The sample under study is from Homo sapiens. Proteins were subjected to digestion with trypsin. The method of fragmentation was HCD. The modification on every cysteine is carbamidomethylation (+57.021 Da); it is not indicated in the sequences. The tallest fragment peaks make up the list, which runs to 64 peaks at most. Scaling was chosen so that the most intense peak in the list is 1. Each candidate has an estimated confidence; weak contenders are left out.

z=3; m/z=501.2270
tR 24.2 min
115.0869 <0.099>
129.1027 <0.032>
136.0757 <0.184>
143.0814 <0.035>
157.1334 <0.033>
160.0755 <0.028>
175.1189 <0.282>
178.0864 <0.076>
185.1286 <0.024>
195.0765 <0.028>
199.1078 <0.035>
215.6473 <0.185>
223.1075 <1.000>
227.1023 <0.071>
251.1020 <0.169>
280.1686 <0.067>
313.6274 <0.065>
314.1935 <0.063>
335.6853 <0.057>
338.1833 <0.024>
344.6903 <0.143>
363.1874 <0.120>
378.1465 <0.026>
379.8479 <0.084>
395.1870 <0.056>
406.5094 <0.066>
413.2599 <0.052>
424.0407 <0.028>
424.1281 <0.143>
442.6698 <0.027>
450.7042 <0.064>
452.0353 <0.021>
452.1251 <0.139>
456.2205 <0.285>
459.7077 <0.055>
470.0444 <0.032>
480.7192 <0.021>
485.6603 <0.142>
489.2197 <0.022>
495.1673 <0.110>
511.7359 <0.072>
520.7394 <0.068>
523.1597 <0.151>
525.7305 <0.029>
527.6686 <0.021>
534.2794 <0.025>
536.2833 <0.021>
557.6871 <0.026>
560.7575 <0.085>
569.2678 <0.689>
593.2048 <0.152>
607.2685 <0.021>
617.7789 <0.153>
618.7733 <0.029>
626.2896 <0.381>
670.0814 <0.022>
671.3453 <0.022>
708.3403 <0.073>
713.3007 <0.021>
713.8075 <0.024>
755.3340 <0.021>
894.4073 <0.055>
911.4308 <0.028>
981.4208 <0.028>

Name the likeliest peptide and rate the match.
SYNPEGESSGRYR (99%)

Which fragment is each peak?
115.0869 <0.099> unassigned
129.1027 <0.032> unassigned
136.0757 <0.184> Y immonium
143.0814 <0.035> unassigned
157.1334 <0.033> unassigned
160.0755 <0.028> unassigned
175.1189 <0.282> y1
178.0864 <0.076> unassigned
185.1286 <0.024> unassigned
195.0765 <0.028> unassigned
199.1078 <0.035> internal-PE-CO
215.6473 <0.185> unassigned
223.1075 <1.000> a2
227.1023 <0.071> internal-PE
251.1020 <0.169> b2
280.1686 <0.067> unassigned
313.6274 <0.065> unassigned
314.1935 <0.063> unassigned
335.6853 <0.057> unassigned
338.1833 <0.024> y2
344.6903 <0.143> unassigned
363.1874 <0.120> y6++
378.1465 <0.026> unassigned
379.8479 <0.084> y10+++
395.1870 <0.056> unassigned
406.5094 <0.066> unassigned
413.2599 <0.052> unassigned
424.0407 <0.028> unassigned
424.1281 <0.143> unassigned
442.6698 <0.027> unassigned
450.7042 <0.064> unassigned
452.0353 <0.021> unassigned
452.1251 <0.139> unassigned
456.2205 <0.285> y8++
459.7077 <0.055> unassigned
470.0444 <0.032> unassigned
480.7192 <0.021> unassigned
485.6603 <0.142> unassigned
489.2197 <0.022> unassigned
495.1673 <0.110> unassigned
511.7359 <0.072> y9-H2O++
520.7394 <0.068> y9++
523.1597 <0.151> unassigned
525.7305 <0.029> unassigned
527.6686 <0.021> unassigned
534.2794 <0.025> y4-NH3
536.2833 <0.021> unassigned
557.6871 <0.026> unassigned
560.7575 <0.085> y10-NH3++
569.2678 <0.689> y10++
593.2048 <0.152> unassigned
607.2685 <0.021> unassigned
617.7789 <0.153> y11-NH3++
618.7733 <0.029> unassigned
626.2896 <0.381> y11++
670.0814 <0.022> unassigned
671.3453 <0.022> unassigned
708.3403 <0.073> y6-NH3
713.3007 <0.021> unassigned
713.8075 <0.024> unassigned
755.3340 <0.021> unassigned
894.4073 <0.055> y8-NH3
911.4308 <0.028> y8
981.4208 <0.028> unassigned